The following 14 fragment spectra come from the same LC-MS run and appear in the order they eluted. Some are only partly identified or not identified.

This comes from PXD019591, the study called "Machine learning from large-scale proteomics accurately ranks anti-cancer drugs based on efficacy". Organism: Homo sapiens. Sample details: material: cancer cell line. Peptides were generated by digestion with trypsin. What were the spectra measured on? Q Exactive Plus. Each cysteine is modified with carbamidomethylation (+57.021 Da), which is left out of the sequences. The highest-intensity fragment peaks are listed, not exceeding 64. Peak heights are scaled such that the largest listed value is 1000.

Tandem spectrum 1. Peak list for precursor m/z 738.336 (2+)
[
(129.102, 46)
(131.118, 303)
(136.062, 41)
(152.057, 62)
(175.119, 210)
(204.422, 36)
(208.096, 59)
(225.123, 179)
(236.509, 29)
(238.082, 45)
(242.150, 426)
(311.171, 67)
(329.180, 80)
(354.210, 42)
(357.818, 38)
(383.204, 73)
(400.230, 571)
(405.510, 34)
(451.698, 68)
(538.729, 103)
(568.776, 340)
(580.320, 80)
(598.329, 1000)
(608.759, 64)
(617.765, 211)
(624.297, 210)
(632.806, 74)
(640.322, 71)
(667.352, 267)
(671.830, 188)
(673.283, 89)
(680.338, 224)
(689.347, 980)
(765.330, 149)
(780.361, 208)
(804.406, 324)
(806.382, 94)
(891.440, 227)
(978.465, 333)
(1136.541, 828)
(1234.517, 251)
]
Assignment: LQSASSHS(+79.97)PTPQR, 0.98
Monoisotopic mass: 1474.6566 Da | Matched intensity: 83% | Termini: one end was not made by the enzyme
Peak labels: 175.119 [y1] | 225.123 [b2-17] | 242.150 [b2] | 311.171 [b3-18] | 329.180 [b3] | 383.204 [y3-17] | 400.230 [y3] | 451.698 [y7^2] | 538.729 [b10^2] | 568.776 [y11-98^2] | 580.320 [y5-18] | 598.329 [y5] | 608.759 [y11-18^2] | 617.765 [y11^2] | 632.806 [y12-98^2] | 667.352 [y6-98] | 673.283 [y12-17^2] | 689.347 [precursor-98^2] | 765.330 [y6] | 780.361 [b8-98] | 804.406 [y7-98] | 891.440 [y8-98] | 978.465 [b10-98] | 1136.541 [y11-98] | 1234.517 [y11]

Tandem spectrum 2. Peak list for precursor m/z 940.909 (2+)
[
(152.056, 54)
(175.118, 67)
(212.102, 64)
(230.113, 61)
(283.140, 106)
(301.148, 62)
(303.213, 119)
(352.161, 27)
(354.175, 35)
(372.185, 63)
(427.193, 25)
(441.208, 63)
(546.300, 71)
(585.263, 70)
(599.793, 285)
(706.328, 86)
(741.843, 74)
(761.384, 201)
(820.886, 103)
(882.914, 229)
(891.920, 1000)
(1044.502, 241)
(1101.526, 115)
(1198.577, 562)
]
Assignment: AASAASGS(+79.97)PGPGEGSAGGEKR, 0.75; AASAAS(+79.97)GSPGPGEGSAGGEKR, 0.20
The doubt is over which residue is modified.
Peak labels (top candidate): 175.118 [y1] | 212.102 [b3-18] | 230.113 [b3] | 283.140 [b4-18] | 301.148 [b4] | 303.213 [y2] | 354.175 [b5-18] | 372.185 [b5] | 441.208 [b6-18] | 546.300 [y5] | 585.263 [b8-98] | 599.793 [y13^2] | 706.328 [y16-98^2] | 741.843 [y17-98^2] | 761.384 [y8] | 820.886 [y19-98^2] | 891.920 [precursor-98^2] | 1044.502 [y11] | 1101.526 [y12] | 1198.577 [y13]

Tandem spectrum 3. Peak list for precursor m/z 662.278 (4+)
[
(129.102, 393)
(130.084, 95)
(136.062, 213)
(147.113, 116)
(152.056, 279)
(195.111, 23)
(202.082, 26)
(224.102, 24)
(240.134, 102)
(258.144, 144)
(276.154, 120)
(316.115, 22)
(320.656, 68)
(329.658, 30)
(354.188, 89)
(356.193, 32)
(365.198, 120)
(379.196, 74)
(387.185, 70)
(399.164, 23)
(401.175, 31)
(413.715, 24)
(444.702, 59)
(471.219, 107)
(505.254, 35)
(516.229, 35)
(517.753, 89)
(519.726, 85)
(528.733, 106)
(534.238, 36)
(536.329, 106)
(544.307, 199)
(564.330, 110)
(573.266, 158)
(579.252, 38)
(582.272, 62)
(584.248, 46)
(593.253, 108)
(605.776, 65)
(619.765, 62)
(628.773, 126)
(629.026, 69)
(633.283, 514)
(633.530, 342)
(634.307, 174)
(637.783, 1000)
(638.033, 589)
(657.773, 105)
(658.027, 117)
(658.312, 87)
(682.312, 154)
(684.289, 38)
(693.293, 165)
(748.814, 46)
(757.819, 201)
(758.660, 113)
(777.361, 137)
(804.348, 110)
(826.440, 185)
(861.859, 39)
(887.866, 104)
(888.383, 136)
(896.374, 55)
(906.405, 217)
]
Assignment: EKEEHTQEEGT(+79.97)VPS(+79.97)RTIEEEK picked at isotope +1, 0.15; EKEEHT(+79.97)Q(+0.98)EEGTVPS(+79.97)RTIEEEK, 0.10; EKEEHT(+79.97)QEEGT(+79.97)VPSRTIEEEK picked at isotope +1, 0.05; EKEEHT(+79.97)QEEGTVPS(+79.97)RTIEEEK picked at isotope +1, 0.05; another sequence or form, 0.65
Peak labels (top candidate): 129.102 [y1-18] | 130.084 [y1-17] | 147.113 [y1] | 240.134 [b2-18] | 258.144 [b2] | 276.154 [y2] | 387.185 [b3] | 516.229 [b4] | 534.238 [y4] | 657.773 [precursor-17^4] | 658.027 [precursor-17^4 iso1]

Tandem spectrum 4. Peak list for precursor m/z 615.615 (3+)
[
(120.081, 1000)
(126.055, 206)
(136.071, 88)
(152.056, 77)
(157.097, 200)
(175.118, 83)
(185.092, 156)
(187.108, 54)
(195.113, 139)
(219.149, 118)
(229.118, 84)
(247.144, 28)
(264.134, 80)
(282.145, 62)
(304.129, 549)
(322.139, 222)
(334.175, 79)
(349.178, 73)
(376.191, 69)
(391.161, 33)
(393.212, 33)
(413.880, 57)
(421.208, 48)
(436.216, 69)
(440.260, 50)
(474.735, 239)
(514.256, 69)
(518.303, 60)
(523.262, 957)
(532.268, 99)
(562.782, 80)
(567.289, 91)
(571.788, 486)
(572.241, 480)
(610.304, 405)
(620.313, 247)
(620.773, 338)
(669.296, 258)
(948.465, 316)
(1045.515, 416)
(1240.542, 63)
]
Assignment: SSFVSPPPPTAS(+79.97)PHSNR, 0.85; SSFVSPPPPT(+79.97)ASPHSNR, 0.10
The doubt is over which residue is modified.
Monoisotopic mass: 1843.8254 Da | Matched intensity: 86% | Termini: one end was not made by the enzyme
Peak labels (top candidate): 120.081 [imm. F] | 157.097 [SP-28 internal] | 175.118 [y1] | 185.092 [SP internal] | 187.108 [VS internal] | 195.113 [PP internal] | 219.149 [FV-28 internal] | 247.144 [FV internal] | 264.134 [SPP-18 internal] | 282.145 [SPP internal] | 304.129 [b3-18] | 322.139 [b3] | 334.175 [SFV internal] | 376.191 [y3] | 393.212 [a4] | 421.208 [b4] | 474.735 [y9-98^2] | 523.262 [y10-98^2] | 571.788 [y11-98^2] | 572.241 [y10^2] | 610.304 [y5] | 620.313 [y12-98^2] | 620.773 [y11^2] | 669.296 [y12^2] | 948.465 [y9-98] | 1045.515 [y10-98] | 1240.542 [y11]

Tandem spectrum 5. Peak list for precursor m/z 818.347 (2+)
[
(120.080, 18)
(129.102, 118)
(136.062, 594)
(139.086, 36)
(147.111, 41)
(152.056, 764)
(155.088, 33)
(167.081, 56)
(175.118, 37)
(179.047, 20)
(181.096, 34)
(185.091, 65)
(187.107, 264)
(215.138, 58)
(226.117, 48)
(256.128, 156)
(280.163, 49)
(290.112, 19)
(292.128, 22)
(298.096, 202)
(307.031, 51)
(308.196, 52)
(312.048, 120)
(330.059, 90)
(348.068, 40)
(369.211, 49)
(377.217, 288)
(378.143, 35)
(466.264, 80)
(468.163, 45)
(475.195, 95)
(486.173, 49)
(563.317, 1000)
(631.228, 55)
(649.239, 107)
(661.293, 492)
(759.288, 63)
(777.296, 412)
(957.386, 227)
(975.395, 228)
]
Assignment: HCSTYQPTPPLS(+79.97)PA, 0.99
Monoisotopic mass: 1634.6800 Da | Matched intensity: 59% | Termini: one end was not made by the enzyme
Peak labels: 187.107 [y2] | 226.117 [QP internal] | 256.128 [y3-98] | 292.128 [YQ internal] | 298.096 [b2] | 308.196 [PPL internal] | 369.211 [y4-98] | 378.143 [PLS(+79.97) internal] | 466.264 [y5-98] | 468.163 [b4-18] | 475.195 [PPLS(+79.97) internal] | 486.173 [b4] | 563.317 [y6-98] | 631.228 [b5-18] | 649.239 [b5] | 661.293 [y6] | 759.288 [b6-18] | 777.296 [b6] | 957.386 [b8-18] | 975.395 [b8]

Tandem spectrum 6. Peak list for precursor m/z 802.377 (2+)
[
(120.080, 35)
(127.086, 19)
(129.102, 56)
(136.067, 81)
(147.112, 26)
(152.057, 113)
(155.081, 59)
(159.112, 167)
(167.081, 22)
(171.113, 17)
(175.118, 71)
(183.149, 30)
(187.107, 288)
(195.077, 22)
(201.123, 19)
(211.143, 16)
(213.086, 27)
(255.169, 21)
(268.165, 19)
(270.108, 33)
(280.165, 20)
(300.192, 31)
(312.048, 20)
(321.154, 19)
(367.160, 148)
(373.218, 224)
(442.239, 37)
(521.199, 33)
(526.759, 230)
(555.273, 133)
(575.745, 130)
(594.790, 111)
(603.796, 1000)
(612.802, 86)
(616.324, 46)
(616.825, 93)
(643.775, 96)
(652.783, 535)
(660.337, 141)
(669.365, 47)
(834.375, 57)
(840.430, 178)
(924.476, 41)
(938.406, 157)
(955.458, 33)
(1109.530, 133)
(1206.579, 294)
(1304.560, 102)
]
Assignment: SVLPGPDGNINS(+79.97)PTR, 0.99
Monoisotopic mass: 1602.7403 Da | Matched intensity: 82% | Termini: one end was not made by the enzyme
Peak labels: 127.086 [PG-28 internal] | 155.081 [PG internal] | 159.112 [a2] | 175.118 [y1] | 183.149 [LP-28 internal] | 187.107 [b2] | 211.143 [LP internal] | 213.086 [PD internal] | 268.165 [LPG internal] | 270.108 [GPD internal] | 300.192 [b3] | 367.160 [PGPD internal] | 373.218 [y3] | 442.239 [y4-98] | 526.759 [y10-98^2] | 555.273 [y11-98^2] | 575.745 [y10^2] | 603.796 [y12-98^2] | 643.775 [y12-18^2] | 652.783 [y12^2] | 660.337 [y13-98^2] | 669.365 [y6-98] | 840.430 [y8-98] | 938.406 [y8] | 955.458 [y9-98] | 1109.530 [y11-98] | 1206.579 [y12-98] | 1304.560 [y12]

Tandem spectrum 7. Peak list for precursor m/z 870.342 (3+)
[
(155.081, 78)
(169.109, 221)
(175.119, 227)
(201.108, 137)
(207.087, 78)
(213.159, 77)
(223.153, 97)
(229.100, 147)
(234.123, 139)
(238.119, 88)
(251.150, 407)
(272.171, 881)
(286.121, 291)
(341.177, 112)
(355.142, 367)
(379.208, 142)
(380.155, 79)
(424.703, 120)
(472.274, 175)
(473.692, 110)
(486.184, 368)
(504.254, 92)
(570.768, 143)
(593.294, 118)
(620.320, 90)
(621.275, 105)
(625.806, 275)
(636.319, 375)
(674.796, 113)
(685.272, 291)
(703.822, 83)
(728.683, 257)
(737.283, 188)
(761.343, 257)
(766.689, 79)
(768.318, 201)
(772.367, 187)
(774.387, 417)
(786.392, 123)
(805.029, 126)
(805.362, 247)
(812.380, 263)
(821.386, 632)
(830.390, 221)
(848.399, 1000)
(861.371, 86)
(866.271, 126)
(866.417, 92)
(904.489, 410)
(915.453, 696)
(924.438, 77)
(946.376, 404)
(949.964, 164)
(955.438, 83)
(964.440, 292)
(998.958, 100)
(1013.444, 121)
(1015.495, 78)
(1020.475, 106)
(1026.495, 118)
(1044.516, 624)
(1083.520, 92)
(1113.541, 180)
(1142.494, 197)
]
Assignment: MPGMS(+79.97)PANPSLHS(+79.97)PVPDASHS(+79.97)PR, 0.60; MPGMS(+79.97)PANPSLHS(+79.97)PVPDAS(+79.97)HSPR, 0.25; another sequence or form, 0.15
The doubt is over which residue is modified.
Peak labels (top candidate): 155.081 [PG internal] | 175.119 [y1] | 223.153 [LH-28 internal] | 229.100 [b2] | 251.150 [LH internal] | 272.171 [y2] | 286.121 [b3] | 424.703 [y8-98^2] | 473.692 [y8^2] | 486.184 [b5-98] | 636.319 [y6-98] | 674.796 [y12-98^2] | 685.272 [b13-98^2] | 768.318 [b8-98] | 848.399 [y8-98] | 946.376 [y8] | 964.440 [y18-98^2] | 1044.516 [y10-98] | 1142.494 [y10]

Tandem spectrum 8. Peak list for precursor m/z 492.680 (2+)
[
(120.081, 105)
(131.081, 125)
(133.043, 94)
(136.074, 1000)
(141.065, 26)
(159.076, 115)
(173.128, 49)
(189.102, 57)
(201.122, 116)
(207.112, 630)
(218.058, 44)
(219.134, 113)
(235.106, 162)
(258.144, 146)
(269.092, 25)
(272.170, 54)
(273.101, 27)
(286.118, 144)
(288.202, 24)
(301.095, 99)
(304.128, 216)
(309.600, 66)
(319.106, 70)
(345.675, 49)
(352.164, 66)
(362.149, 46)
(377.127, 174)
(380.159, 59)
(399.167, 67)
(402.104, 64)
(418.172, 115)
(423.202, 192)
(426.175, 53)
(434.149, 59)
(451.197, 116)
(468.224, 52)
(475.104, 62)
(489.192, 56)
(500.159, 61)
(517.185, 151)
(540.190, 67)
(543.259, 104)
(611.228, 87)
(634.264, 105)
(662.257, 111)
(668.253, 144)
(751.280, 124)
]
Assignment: AYS(+79.97)FCGTV, 0.99
Monoisotopic mass: 983.3460 Da | Matched intensity: 64% | Termini: one end was not made by the enzyme
Peak labels: 120.081 [imm. F] | 131.081 [GT-28 internal] | 133.043 [imm. C(cam)] | 136.074 [imm. Y] | 141.065 [GT-18 internal] | 159.076 [GT internal] | 201.122 [y2-18] | 207.112 [a2] | 218.058 [CG internal] | 219.134 [y2] | 235.106 [b2] | 258.144 [y3-18] | 301.095 [CGT-18 internal] | 304.128 [b3-98] | 319.106 [CGT internal] | 402.104 [b3] | 418.172 [y4-18] | 451.197 [b4-98] | 475.104 [S(+79.97)FC internal] | 611.228 [b5-98] | 668.253 [b6-98]

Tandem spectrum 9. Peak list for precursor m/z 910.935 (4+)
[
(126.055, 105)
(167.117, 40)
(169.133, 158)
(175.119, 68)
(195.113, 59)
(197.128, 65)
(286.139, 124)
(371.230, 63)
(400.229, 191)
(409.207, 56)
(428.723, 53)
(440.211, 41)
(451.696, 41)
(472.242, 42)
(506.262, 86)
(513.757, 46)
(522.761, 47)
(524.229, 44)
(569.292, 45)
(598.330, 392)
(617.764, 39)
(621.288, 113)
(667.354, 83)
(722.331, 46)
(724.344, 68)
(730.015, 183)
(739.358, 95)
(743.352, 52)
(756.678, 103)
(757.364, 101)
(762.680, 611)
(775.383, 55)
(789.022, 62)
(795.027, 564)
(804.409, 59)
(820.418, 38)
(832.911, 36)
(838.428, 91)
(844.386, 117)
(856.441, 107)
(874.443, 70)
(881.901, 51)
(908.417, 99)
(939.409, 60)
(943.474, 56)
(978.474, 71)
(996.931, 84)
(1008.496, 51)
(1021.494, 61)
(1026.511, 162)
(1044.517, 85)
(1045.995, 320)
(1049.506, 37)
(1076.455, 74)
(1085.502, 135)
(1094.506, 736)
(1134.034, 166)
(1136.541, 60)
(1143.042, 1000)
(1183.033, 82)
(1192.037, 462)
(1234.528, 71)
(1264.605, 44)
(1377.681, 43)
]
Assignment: IGDISTSTVSTPVPPPVDDTWLQSASSHS(+79.97)PTPQR, 0.98
Monoisotopic mass: 3639.7094 Da | Matched intensity: 68% | Termini: one end was not made by the enzyme
Peak labels: 167.117 [PP-28 internal] | 169.133 [PV-28 internal] | 175.119 [y1] | 195.113 [PP internal] | 197.128 [PV internal] | 286.139 [b3] | 400.229 [y3] | 409.207 [PPVD internal] | 451.696 [y7^2] | 506.262 [PPPVD internal] | 569.292 [b6-18] | 598.330 [y5] | 617.764 [y11^2] | 621.288 [PPPVDD internal] | 667.354 [y6-98] | 757.364 [b8-18] | 762.680 [y20^3] | 775.383 [b8] | 795.027 [y21^3] | 804.409 [y7-98] | 832.911 [y15-98^2] | 856.441 [b9-18] | 874.443 [b9] | 881.901 [y15^2] | 939.409 [y16^2] | 943.474 [b10-18] | 978.474 [y9-98] | 996.931 [y17^2] | 1044.517 [b11-18] | 1045.995 [y19-98^2] | 1049.506 [y10-98] | 1076.455 [y9] | 1136.541 [y11-98] | 1143.042 [y21-98^2] | 1183.033 [y21-18^2] | 1192.037 [y21^2] | 1234.528 [y11] | 1264.605 [y12-98] | 1377.681 [y13-98]

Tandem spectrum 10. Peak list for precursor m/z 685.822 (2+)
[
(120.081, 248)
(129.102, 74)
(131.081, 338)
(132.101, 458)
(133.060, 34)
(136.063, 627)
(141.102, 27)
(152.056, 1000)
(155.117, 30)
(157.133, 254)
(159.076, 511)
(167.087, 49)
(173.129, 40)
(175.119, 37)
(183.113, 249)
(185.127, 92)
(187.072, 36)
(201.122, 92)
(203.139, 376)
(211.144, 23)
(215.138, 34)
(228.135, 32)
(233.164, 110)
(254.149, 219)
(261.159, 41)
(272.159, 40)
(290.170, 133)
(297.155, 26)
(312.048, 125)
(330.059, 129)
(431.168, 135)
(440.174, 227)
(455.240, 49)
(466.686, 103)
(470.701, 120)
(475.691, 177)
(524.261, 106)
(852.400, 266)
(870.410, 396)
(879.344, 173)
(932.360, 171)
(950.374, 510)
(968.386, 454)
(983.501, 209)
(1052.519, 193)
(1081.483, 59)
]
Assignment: LFGHS(+79.97)STSALSAI, 0.60; LFGHSS(+79.97)TSALSAI, 0.30; LFGHSST(+79.97)SALSAI, 0.05
The doubt is over which residue is modified.
Peak labels (top candidate): 120.081 [imm. F] | 131.081 [SA-28 internal] | 132.101 [y1] | 159.076 [SA internal] | 173.129 [LS-28 internal] | 183.113 [LS-18 internal] | 185.127 [y2-18] | 201.122 [LS internal] | 203.139 [y2] | 233.164 [a2] | 261.159 [b2] | 272.159 [y3-18] | 290.170 [y3] | 440.174 [b8-18^2] | 455.240 [b4] | 475.691 [b9-18^2] | 524.261 [b5-98] | 870.410 [b9-98] | 879.344 [b8-18] | 950.374 [b9-18] | 968.386 [b9] | 983.501 [b10-98]

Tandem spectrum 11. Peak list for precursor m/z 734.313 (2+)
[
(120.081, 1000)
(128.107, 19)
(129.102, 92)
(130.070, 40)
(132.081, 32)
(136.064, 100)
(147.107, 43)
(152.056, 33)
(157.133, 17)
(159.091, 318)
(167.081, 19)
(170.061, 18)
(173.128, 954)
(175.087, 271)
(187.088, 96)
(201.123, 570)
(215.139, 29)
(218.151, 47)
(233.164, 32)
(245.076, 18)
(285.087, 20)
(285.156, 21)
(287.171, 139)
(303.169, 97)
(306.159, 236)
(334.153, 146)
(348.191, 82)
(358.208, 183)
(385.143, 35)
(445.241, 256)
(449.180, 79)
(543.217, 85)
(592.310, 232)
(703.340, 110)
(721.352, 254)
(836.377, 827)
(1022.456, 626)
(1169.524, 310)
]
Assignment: SLFWDEFSAS(+79.97)AK, 0.99
Monoisotopic mass: 1466.6119 Da | Matched intensity: 87% | Termini: one end was not made by the enzyme
Peak labels: 120.081 [imm. F] | 129.102 [y1-18] | 159.091 [imm. W] | 173.128 [a2] | 201.123 [b2] | 218.151 [y2] | 245.076 [DE internal] | 287.171 [y3-98] | 306.159 [FW-28 internal] | 334.153 [FW internal] | 348.191 [b3] | 358.208 [y4-98] | 385.143 [y3] | 445.241 [y5-98] | 449.180 [FWD internal] | 543.217 [y5] | 592.310 [y6-98] | 721.352 [y7-98] | 836.377 [y8-98] | 1022.456 [y9-98] | 1169.524 [y10-98]

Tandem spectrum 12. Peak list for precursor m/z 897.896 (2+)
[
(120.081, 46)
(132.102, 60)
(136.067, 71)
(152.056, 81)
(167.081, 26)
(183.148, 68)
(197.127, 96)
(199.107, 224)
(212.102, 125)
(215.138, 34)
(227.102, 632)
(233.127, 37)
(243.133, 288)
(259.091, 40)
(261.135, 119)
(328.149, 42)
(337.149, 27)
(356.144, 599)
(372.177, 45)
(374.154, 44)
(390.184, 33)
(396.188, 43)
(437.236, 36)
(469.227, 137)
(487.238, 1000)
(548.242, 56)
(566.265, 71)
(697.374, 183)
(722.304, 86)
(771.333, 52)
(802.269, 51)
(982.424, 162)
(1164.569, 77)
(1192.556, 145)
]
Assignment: PNPSSTSS(+79.97)PYPLPEEI, 0.65; PNPSSTS(+79.97)SPYPLPEEI, 0.10; PNPSS(+79.97)TSSPYPLPEEI, 0.05; another sequence or form, 0.20
The doubt is over which residue is modified.
Peak labels (top candidate): 132.102 [y1] | 199.107 [PE-28 internal] | 212.102 [b2] | 227.102 [PE internal] | 243.133 [y2-18] | 259.091 [EE internal] | 356.144 [PEE internal] | 372.177 [y3-18] | 390.184 [y3] | 396.188 [b4] | 437.236 [PLPE internal] | 469.227 [y4-18] | 487.238 [y4] | 697.374 [y6]

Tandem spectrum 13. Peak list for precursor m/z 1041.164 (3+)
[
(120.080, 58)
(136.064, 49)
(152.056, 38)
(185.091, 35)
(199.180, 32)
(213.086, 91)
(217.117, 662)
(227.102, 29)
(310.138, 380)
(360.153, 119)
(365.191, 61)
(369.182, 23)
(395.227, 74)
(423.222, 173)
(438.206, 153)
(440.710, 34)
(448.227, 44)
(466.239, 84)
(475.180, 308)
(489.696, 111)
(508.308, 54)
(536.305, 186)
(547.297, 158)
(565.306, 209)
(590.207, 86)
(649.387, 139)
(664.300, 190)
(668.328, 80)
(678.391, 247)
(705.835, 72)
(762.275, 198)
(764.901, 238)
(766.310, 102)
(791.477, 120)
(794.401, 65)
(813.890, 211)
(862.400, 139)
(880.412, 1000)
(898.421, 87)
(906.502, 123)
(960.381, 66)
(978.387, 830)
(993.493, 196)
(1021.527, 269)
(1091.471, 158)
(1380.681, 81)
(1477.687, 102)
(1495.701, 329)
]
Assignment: INHTVILDDPFDDPPDLLIPDRS(+79.97)PEPT, 0.99
Monoisotopic mass: 3120.4693 Da | Matched intensity: 89% | Termini: one end was not made by the enzyme
Peak labels: 120.080 [imm. F] | 185.091 [DP-28 internal] | 213.086 [DP internal] | 217.117 [y2] | 227.102 [PE internal] | 310.138 [DPP internal] | 360.153 [DPF internal] | 365.191 [b3] | 423.222 [PPDL internal] | 440.710 [y8-98^2] | 448.227 [b4-18] | 466.239 [b4] | 475.180 [DDPF internal] | 489.696 [y8^2] | 536.305 [PPDLL internal] | 547.297 [b5-18] | 565.306 [b5] | 649.387 [PPDLLI internal] | 668.328 [y6-98] | 678.391 [b6] | 762.275 [PDRS(+79.97)PE internal] | 764.901 [y14-98^2] | 766.310 [y6] | 791.477 [b7] | 813.890 [y14^2] | 862.400 [y15-18^2] | 880.412 [y8-98] | 906.502 [b8] | 960.381 [y8-18] | 978.387 [y8] | 993.493 [y9-98] | 1021.527 [b9] | 1091.471 [y9] | 1380.681 [b12] | 1477.687 [b13-18] | 1495.701 [b13]

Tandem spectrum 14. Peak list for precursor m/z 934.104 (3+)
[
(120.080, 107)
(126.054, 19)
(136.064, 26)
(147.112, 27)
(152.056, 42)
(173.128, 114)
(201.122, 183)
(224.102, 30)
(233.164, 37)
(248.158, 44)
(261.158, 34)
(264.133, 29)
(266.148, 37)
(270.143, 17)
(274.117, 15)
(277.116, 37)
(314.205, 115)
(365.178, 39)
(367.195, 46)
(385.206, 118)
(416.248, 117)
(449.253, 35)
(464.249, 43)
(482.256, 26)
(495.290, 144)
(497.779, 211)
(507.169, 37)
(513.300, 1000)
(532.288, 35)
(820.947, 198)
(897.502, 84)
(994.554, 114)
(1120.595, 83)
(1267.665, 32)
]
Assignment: SLLFEDDVDSGGSLFGS(+79.97)PPTSVPPATK, 0.90
Monoisotopic mass: 2799.2892 Da | Matched intensity: 87% | Termini: one end was not made by the enzyme
Peak labels: 120.080 [imm. F] | 147.112 [y1] | 173.128 [a2] | 201.122 [b2] | 233.164 [LF-28 internal] | 248.158 [y2] | 261.158 [LF internal] | 266.148 [PPA internal] | 270.143 [PAT internal] | 277.116 [FE internal] | 314.205 [b3] | 367.195 [PPAT internal] | 385.206 [PTSV internal] | 416.248 [y4] | 449.253 [y9^2] | 482.256 [PPTSV internal] | 495.290 [y5-18] | 497.779 [y10^2] | 507.169 [FEDD internal] | 513.300 [y5] | 532.288 [y11-98^2] | 897.502 [y9] | 994.554 [y10] | 1120.595 [y12-98] | 1267.665 [y13-98]